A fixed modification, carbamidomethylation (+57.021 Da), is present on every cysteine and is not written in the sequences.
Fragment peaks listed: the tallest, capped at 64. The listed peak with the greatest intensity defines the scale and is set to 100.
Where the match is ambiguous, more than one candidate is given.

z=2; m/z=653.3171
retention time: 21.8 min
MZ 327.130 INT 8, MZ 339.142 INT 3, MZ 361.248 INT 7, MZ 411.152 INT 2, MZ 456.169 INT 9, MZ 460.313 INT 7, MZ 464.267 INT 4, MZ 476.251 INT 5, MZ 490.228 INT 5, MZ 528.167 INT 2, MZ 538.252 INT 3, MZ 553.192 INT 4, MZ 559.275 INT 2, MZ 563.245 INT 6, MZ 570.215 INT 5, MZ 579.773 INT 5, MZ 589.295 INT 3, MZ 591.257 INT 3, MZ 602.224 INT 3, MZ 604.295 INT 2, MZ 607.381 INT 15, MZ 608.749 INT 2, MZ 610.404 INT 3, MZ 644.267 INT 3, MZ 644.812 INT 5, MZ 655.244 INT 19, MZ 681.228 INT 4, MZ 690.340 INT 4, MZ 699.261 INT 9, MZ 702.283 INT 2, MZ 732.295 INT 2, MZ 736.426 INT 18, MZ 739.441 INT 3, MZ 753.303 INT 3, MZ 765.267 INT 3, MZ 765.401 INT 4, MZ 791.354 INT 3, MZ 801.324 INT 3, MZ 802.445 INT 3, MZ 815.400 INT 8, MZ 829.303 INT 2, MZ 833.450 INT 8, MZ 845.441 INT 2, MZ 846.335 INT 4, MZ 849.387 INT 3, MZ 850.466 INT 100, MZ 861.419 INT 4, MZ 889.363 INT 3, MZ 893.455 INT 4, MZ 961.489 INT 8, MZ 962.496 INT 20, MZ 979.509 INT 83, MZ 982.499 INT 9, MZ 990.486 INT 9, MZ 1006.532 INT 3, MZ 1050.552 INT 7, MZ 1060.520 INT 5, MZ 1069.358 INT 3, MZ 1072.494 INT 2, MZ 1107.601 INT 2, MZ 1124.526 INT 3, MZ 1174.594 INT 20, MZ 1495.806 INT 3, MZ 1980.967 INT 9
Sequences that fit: no reliable match

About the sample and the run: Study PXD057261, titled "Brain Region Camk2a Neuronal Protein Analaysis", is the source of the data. Taxon: Mus musculus. Sample conditions: extract: BONCAT-labelled protein enrichment (DBCO beads). Digestion: trypsin. Acquisition instrument: timsTOF Pro.